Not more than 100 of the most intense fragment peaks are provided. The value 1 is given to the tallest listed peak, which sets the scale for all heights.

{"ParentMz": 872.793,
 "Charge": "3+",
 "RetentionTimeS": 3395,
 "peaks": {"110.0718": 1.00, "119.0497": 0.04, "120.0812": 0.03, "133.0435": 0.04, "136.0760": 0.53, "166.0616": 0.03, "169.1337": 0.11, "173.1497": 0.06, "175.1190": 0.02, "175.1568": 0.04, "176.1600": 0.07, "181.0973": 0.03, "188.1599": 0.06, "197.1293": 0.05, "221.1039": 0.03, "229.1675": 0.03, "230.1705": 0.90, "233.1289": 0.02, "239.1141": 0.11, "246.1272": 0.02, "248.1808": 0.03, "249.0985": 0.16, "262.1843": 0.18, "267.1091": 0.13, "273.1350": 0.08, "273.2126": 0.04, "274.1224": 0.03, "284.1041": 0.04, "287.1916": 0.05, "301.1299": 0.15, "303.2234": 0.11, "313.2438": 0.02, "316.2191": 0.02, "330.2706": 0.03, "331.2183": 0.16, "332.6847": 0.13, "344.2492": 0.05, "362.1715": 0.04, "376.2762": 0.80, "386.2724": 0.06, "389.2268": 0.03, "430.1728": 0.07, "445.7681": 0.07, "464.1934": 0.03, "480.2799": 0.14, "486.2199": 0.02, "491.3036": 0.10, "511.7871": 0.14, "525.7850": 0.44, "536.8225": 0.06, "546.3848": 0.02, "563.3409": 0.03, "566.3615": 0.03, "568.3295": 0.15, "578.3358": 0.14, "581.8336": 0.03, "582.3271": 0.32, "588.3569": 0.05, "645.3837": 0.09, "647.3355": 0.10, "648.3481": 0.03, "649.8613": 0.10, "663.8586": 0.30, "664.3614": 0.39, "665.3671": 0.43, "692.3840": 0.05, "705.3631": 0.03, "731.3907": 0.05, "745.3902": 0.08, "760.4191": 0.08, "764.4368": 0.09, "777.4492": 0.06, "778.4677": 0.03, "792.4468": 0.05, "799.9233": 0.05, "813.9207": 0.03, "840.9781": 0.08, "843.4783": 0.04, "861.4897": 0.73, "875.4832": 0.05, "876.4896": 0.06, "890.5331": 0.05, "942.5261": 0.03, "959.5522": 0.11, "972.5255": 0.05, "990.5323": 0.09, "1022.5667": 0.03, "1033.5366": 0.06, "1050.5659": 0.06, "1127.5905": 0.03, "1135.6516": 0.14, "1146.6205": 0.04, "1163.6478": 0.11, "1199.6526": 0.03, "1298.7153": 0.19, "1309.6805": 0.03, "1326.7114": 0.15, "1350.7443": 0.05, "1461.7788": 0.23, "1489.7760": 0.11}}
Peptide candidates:
* [+229.1629]-RYDLLC[+57.0215]LYYHEPVSSDK[+229.1629], probability 99%
Mods: a TMT 6/10/11-plex tag on the N-terminus, carbamidomethylation on C6 and a TMT 6/10/11-plex tag on K17
Molecular formula: C113[13C]8H184N26[15N]2O34S
Monoisotopic mass: 2615.3460 Da
Intensity explained: 77%
Bond coverage: 15 of 16
Order taken from the database: Y2-D3
Peak assignments: imm. H 110.0718, imm. C(cam) 133.0435, imm. Y 136.0760, int(PV-CO) 169.1337, int(PV) 197.1293, cleaved tag 230.1705, int(HE-CO) 239.1141, int(LC[+57.0215]-CO) 246.1272, int(HE-H2O) 249.0985, int(HE) 267.1091, int(YH-CO) 273.1350, int(LC[+57.0215]) 274.1224, int(YH) 301.1299, b3(2+) 332.6847, y1 376.2762, b1 386.2724, b4(2+) 389.2268, int(YHE) 430.1728, b5(2+) 445.7681, int(YYH) 464.1934, int(PVSSD) 486.2199, y2 491.3036, b6(2+) 525.7850, y3 578.3358, b7(2+) 582.3271, b3-NH3 647.3355, y4-NH3 648.3481, b8(2+) 663.8586, b3 664.3614, y4 665.3671, b9(2+) 745.3902, b4-NH3 760.4191, y5 764.4368, b4 777.4492, b10(2+) 813.9207, y6-H2O 843.4783, y6 861.4897, b5 890.5331, y7-H2O 972.5255, y7 990.5323, a6 1022.5667, b6-NH3 1033.5366, b6 1050.5659, y8 1127.5905, a7 1135.6516, b7-NH3 1146.6205, b7 1163.6478, a8 1298.7153, b8-NH3 1309.6805, b8 1326.7114, a9 1461.7788, b9 1489.7760

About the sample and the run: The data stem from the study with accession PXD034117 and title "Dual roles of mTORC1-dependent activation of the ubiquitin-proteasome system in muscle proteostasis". Source species: Mus musculus. Digest: trypsin. Measured on Q Exactive HF.